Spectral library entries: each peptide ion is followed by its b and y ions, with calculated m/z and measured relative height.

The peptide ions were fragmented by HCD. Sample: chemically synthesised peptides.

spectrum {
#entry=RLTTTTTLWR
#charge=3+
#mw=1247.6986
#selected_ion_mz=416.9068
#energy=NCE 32
|Mass|int %|ion|
|:-:|:-:|:-:|
|175.1190|69|y1|
|270.1924|20|b2|
|361.1983|100|y2|
|371.2401|27|b3|
|472.2878|48|b4|
|474.2823|89|y3|
|573.3355|30|b5|
|575.3300|99|y4|
|674.3832|10|b6|
|676.3777|41|y5|
|775.4308|4|b7|
|777.4254|12|y6|
}

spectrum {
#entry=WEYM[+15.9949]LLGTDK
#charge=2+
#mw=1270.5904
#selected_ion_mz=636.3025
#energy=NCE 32
|Mass|int %|ion|
|:-:|:-:|:-:|
|147.1128|16|y1|
|262.1397|20|y2|
|316.1292|58|b2|
|363.1874|12|y3|
|420.2089|73|y4|
|478.7415|3|y8++|
|479.1925|6|b3|
|533.2930|51|y5|
|626.2279|3|b4|
|646.3770|57|y6|
|793.4124|42|y7|
|956.4758|100|y8|
|1085.5183|58|y9|
}

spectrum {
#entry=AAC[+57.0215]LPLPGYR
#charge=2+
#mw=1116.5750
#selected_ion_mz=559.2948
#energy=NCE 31
|Mass|int %|ion|
|:-:|:-:|:-:|
|143.0815|4|b2|
|175.1190|2|y1|
|303.1122|35|b3|
|351.7003|2|y6++|
|416.1962|2|b4|
|492.2565|12|y4|
|605.3406|3|y5|
|702.3933|100|y6|
|815.4774|12|y7|
|975.5081|4|y8|
}

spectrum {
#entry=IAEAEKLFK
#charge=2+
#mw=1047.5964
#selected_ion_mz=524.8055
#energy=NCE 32
|Mass|int %|ion|
|:-:|:-:|:-:|
|147.1128|43|y1|
|185.1284|74|b2|
|294.1812|19|y2|
|314.1711|14|b3|
|368.2236|6|y6++|
|385.2082|2|b4|
|407.2653|20|y3|
|432.7449|13|y7++|
|468.2635|44|y8++|
|514.2507|4|b5|
|535.3602|20|y4|
|642.3457|25|b6|
|664.4028|22|y5|
|735.4399|56|y6|
|755.4298|6|b7|
|864.4825|90|y7|
|902.4982|4|b8|
|935.5197|100|y8|
}

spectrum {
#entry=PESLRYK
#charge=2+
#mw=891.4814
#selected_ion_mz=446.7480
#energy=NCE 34
|Mass|int %|ion|
|:-:|:-:|:-:|
|147.1128|9|y1|
|227.1026|20|b2|
|292.1635|4|b5++|
|310.1761|6|y2|
|314.1347|4|b3|
|333.7003|1|y5++|
|373.6952|2|b6++|
|398.2216|2|y6++|
|466.2773|5|y3|
|579.3613|8|y4|
|583.3198|3|b5|
|666.3933|100|y5|
|795.4359|97|y6|
}

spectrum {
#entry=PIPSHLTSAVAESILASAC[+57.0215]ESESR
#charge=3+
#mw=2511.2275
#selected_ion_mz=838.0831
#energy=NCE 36
|Mass|int %|ion|
|:-:|:-:|:-:|
|175.1190|21|y1|
|211.1441|34|b2|
|262.1510|29|y2|
|304.1377|2|y5++|
|384.1530|2|y6++|
|391.1936|3|y3|
|417.2294|4|b8++|
|452.7480|20|b9++|
|478.2256|18|y4|
|502.2822|23|b10++|
|532.2878|9|b5|
|537.8007|15|b11++|
|602.3220|9|b12++|
|607.2682|12|y5|
|645.3719|14|b6|
|645.8381|10|b13++|
|746.4196|7|b7|
|767.2988|40|y6|
|833.4516|3|b8|
|838.3359|42|y7|
|904.4887|28|b9|
|925.3680|88|y8|
|996.4051|100|y9|
|1003.5571|36|b10|
|1074.5942|13|b11|
|1109.4891|71|y10|
|1203.6368|8|b12|
|1222.5732|9|y11|
|1290.6688|10|b13|
|1309.6052|7|y12|
|1509.6849|3|y14|
}

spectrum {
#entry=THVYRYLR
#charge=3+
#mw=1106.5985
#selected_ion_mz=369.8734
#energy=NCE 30
|Mass|int %|ion|
|:-:|:-:|:-:|
|175.1190|12|y1|
|239.1139|14|b2|
|288.2030|4|y2|
|304.1874|2|y4++|
|338.1823|2|b3|
|385.7190|24|y5++|
|435.2532|100|y6++|
|451.2664|8|y3|
|503.7827|20|y7++|
}

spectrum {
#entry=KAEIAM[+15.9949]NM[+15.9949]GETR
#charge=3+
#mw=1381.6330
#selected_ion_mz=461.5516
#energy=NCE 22
|Mass|int %|ion|
|:-:|:-:|:-:|
|175.1190|2|y1|
|200.1394|2|b2|
|257.1552|2|b5++|
|276.1666|10|y2|
|305.1367|7|y5++|
|329.1819|5|b3|
|330.6729|11|b6++|
|362.1581|13|y6++|
|387.6944|15|b7++|
|405.2092|6|y3|
|435.6758|11|y7++|
|442.2660|15|b4|
|461.2121|48|b8++|
|462.2307|100|y4|
|471.1944|16|y8++|
|489.7228|2|b9++|
|513.3031|26|b5|
|527.7365|4|y9++|
|554.2441|2|b10++|
|592.2578|2|y10++|
|609.2661|11|y5|
|627.7763|1|y11++|
|660.3385|14|b6|
|723.3090|16|y6|
|774.3815|18|b7|
}

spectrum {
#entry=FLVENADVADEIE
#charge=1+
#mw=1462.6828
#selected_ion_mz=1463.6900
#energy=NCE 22
|Mass|int %|ion|
|:-:|:-:|:-:|
|489.2708|4|b4|
|576.2512|2|y5|
|603.3137|7|b5|
|674.3508|25|b6|
|675.3196|9|y6|
|789.3777|42|b7|
|790.3465|11|y7|
|861.3836|9|y8|
|888.4462|83|b8|
|959.4833|53|b9|
|975.4266|16|y9|
|1074.5103|46|b10|
|1104.4691|21|y10|
|1203.5376|100|y11|
|1316.6216|96|y12|
}